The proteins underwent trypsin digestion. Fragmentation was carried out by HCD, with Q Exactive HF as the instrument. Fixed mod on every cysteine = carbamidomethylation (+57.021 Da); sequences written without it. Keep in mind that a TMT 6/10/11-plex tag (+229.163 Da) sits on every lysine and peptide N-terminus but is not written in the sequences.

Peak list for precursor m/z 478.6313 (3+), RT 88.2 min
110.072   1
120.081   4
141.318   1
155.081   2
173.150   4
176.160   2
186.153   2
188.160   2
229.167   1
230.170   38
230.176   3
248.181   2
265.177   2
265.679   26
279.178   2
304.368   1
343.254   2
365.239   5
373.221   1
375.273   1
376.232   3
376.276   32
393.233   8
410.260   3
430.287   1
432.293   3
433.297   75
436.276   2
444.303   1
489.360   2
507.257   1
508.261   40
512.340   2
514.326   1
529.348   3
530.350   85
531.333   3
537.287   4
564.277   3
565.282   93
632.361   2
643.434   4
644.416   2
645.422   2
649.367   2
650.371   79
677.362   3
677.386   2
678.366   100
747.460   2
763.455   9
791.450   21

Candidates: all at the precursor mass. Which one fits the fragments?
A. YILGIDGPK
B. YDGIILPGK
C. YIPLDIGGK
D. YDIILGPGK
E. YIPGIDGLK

Selected: B, YDGIILPGK. Matches (b and y ions) = 4 for A, 10 for B, 3 for C, 6 for D and 3 for E.

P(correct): 99%
What each peak is: 376.28 is y1, 433.30 is y2, 530.35 is y3, 265.68 is y3^2, 643.43 is y4, 393.23 is b1, 508.26 is b2, 565.28 is b3, 678.37 is b4, 791.45 is b5, 512.34 is y3-18, 365.24 is a1, 537.29 is a3, 650.37 is a4, 763.46 is a5, 155.08 is PG internal, 230.17 is intact tag